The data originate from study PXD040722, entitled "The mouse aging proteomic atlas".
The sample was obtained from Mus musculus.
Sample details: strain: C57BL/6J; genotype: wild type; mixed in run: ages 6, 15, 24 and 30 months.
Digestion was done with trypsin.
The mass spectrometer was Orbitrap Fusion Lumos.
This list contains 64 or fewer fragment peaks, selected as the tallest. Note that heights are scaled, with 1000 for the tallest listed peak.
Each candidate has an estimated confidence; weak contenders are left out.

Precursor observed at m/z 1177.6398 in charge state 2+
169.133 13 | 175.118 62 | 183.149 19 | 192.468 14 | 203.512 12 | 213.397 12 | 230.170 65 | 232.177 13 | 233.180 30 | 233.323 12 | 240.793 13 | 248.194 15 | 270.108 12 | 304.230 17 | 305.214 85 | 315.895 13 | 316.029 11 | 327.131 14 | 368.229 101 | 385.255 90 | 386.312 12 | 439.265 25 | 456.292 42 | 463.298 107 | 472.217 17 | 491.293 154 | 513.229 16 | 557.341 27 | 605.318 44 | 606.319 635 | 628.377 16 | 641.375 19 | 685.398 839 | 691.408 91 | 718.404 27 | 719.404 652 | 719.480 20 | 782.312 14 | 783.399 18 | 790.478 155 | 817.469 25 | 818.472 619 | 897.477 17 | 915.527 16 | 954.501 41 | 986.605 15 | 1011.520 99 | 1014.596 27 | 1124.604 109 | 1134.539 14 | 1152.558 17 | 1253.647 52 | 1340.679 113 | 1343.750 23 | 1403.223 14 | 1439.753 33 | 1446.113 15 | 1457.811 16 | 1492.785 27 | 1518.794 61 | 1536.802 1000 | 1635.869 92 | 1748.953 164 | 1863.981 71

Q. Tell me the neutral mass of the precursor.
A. 2353.265 Da, where the mass equals 2 times (m/z − 1.00728).

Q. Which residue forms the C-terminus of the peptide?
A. Residue: arginine (R).

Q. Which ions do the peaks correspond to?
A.
y1 +R 175.118
y3 +PI 385.255
y4 +A 456.292
y5 +T 557.341
y6 +A 628.377
y7 +G 685.398
y9 +PD 897.477
y10 +G 954.501
y11 +G 1011.520
y12 +L 1124.604
y13 +E 1253.647
y14 +S 1340.679
y15 +V 1439.753
y16 +P 1536.802
y17 +V 1635.869
y18 +L 1748.953
y19 +D 1863.981
b1 +(+304.21)-W 491.293
b2 +D 606.319
b3 +L 719.404
b4 +V 818.472
b5 +P 915.527
b6 +V 1014.596
b9 +SEL 1343.750
y3-NH3 368.229
y4-NH3 439.265
y8-NH3 783.399
y16-H2O 1518.794
a1 463.298
a3 691.408
a4 790.478
a6 986.605
internal-GPD 270.108
internal-GGPD 327.131
internal-PDGATA 513.229
whole tag 305.214

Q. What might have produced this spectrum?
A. (+304.21)-WDLVPVSELGGPDGATAPIR
Certainty: almost certain

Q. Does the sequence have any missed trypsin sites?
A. Missed cleavages: none.

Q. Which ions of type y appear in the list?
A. y1, y3, y4, y5, y6, y7, y9, y10, y11, y12, y13, y14, y15, y16, y17, y18 and y19.